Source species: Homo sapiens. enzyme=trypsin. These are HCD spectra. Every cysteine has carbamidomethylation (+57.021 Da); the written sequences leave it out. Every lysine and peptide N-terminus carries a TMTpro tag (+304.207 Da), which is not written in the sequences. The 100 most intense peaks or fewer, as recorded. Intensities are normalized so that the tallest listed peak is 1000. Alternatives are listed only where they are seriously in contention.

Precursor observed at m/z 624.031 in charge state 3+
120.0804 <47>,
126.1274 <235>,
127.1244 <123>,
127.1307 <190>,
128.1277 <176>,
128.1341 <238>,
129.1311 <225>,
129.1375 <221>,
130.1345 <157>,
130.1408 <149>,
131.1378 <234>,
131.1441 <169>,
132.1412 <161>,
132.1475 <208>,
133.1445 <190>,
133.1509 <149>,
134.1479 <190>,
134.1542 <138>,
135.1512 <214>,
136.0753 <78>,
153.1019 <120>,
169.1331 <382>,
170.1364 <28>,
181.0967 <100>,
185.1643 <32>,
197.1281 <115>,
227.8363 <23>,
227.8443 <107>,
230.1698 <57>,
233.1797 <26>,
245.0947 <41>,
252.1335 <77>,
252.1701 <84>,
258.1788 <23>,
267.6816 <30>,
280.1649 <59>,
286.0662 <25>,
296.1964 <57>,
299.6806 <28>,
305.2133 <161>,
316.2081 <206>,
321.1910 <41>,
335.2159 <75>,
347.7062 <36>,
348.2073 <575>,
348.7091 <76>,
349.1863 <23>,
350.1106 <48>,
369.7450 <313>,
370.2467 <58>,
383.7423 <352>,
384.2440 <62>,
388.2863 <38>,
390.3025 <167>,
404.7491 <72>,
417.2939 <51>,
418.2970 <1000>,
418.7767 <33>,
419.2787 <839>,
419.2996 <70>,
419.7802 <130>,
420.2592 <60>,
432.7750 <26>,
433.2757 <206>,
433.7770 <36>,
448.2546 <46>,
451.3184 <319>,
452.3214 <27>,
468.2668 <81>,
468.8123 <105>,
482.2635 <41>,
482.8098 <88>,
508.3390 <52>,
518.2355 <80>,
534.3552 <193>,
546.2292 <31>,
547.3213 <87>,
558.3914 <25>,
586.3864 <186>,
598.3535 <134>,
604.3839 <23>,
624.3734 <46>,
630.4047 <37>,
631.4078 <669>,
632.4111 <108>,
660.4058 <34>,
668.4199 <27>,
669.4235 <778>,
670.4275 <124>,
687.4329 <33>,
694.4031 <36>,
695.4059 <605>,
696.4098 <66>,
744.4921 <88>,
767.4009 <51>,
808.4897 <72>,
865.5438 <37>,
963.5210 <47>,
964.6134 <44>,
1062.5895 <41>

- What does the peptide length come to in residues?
  11 residues in total.

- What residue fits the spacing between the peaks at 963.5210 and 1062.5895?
  The distance between the peaks is 99.0685, which fits the residue mass of valine (V), 99.0684.

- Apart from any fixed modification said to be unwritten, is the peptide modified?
  Yes (phosphorylation on T4 and oxidation on M10).

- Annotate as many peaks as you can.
  451.3184: y1, 598.3535: y2, 299.6806: y2^2, 695.4059: y3, 348.2073: y3^2, 808.4897: y4, 404.7491: y4^2, 418.2970: b1, 586.3864: b3, 767.4009: b4, 963.5210: b6, 1062.5895: b7, 534.3552: y2-CH4SO, 267.6816: y2-CH4SO^2, 631.4078: y3-CH4SO, 316.2081: y3-CH4SO^2, 744.4921: y4-CH4SO, 669.4235: b4-H3PO4, 865.5438: b6-H3PO4, 964.6134: b7-H3PO4, 390.3025: a1, 558.3914: a3, 169.1331: int PV-CO, 197.1281: int PV, 245.0947: int PM(+15.99), 296.1964: int PVV, 350.1106: int PAT(+79.97), 546.2292: int PAT(+79.97)PV, 305.2133: whole tag, 126.1274: tag reporter, 127.1244: tag reporter, 127.1307: tag reporter, 128.1277: tag reporter, 128.1341: tag reporter, 129.1311: tag reporter, 129.1375: tag reporter, 130.1345: tag reporter, 130.1408: tag reporter, 131.1378: tag reporter, 131.1441: tag reporter, 132.1412: tag reporter, 132.1475: tag reporter, 133.1445: tag reporter, 133.1509: tag reporter, 134.1479: tag reporter, 134.1542: tag reporter, 135.1512: tag reporter, 170.1364: int PV-CO+i, 348.7091: y3^2+i, 419.2996: b1+i, 452.3214: y1+i, 632.4111: y3-CH4SO+i, 670.4275: b4-H3PO4+i, 696.4098: y3+i

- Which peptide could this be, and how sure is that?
  IPAT(+79.97)PVVIPM(+15.99)K
Estimated probability: 99%

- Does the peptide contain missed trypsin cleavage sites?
  None.